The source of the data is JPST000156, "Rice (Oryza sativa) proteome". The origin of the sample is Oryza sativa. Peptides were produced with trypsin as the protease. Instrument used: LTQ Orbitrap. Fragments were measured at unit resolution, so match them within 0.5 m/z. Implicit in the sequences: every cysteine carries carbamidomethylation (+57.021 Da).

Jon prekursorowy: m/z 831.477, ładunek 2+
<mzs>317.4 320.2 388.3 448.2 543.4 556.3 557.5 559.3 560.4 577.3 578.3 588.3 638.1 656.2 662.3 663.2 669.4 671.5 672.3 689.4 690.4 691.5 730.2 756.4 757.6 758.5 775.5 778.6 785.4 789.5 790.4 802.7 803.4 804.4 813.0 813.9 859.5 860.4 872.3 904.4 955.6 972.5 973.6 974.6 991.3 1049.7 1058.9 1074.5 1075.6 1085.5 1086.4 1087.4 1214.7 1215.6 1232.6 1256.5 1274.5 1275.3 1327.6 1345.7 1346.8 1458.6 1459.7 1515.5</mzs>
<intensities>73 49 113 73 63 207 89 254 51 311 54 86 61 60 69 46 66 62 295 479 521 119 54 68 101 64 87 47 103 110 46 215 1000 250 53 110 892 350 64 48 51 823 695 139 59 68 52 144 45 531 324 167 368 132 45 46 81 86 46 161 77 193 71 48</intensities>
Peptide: FGDKEILGITTVALGK (99%)
Monoisotopic mass: 1660.9400 Da | Matched intensity: 70% | Bond coverage: 10 of 15 | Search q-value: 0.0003 | Measured neutral mass: 1660.939 Da
Annotated peaks: 317.4 y3, 320.2 b3, 388.3 y4, 448.2 b4, 543.4 y11++, 559.3 b5-H2O, 560.4 b5-H2O iso1, 577.3 b5, 578.3 b5 iso1, 588.3 y6, 662.3 a6, 671.5 y7-H2O, 672.3 b6-H2O or y13++, 689.4 y7, 690.4 b6, 691.5 b6 iso1, 775.5 a7, 785.4 b7-H2O, 802.7 y8, 803.4 b7, 804.4 b7 iso1, 859.5 y9, 972.5 y10, 1074.5 b10, 1075.6 b10 iso1, 1085.5 y11, 1086.4 y11 iso1, 1214.7 y12, 1215.6 y12 iso1, 1327.6 b13-H2O, 1345.7 b13, 1346.8 b13 iso1